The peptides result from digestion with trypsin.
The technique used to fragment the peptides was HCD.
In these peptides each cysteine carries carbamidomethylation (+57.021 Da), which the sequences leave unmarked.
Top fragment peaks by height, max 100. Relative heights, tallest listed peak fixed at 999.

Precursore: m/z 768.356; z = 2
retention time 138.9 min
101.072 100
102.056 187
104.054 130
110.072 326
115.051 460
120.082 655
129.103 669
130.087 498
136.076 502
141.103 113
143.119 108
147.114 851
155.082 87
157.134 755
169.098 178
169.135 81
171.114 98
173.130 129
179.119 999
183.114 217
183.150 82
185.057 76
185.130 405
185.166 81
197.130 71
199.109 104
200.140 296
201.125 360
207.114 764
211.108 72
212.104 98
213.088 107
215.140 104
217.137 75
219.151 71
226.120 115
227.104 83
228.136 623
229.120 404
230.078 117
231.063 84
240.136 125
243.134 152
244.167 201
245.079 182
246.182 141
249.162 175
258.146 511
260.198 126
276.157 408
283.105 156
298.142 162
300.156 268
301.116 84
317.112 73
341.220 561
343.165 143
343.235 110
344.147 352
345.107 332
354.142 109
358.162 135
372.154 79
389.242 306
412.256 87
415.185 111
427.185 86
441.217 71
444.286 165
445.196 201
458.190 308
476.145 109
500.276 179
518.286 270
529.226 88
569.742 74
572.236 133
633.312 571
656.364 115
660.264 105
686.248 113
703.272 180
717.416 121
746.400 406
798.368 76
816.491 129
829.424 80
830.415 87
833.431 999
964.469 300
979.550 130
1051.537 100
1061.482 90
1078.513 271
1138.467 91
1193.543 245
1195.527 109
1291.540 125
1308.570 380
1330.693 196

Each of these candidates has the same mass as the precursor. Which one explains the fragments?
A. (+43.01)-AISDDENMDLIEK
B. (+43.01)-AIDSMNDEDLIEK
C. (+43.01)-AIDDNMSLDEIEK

Candidate C, (+43.01)-AIDDNMSLDEIEK. Totals of matched b and y ions: 6 for A, 9 for B and 17 for C.

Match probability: 99%
Assignments: 833.431 = y7 | 147.114 = y1 | 129.103 = y1-H2O | 228.136 = b2 | 633.312 = y5 | 258.146 = y2-H2O | 130.087 = y1-NH3 | 115.051 = b1 | 276.157 = y2 | 746.400 = y6 | 1308.570 = y11 | 344.147 = int(IDD) | 345.107 = int(DDN) | 458.190 = b4 | 389.242 = y3 | 964.469 = y8 | 200.140 = a2 | 1078.513 = y9 | 518.286 = y4 | 1193.543 = y10 | 445.196 = int(SLDE) | 102.056 = E immonium | 703.272 = b6 | 500.276 = y4-H2O | 343.165 = b3 | 358.162 = int(LDE) | 572.236 = b5 | 104.054 = M immonium | 1291.540 = y11-NH3 | 686.248 = b6-NH3 | 476.145 = int(DDNM) | 1061.482 = y9-NH3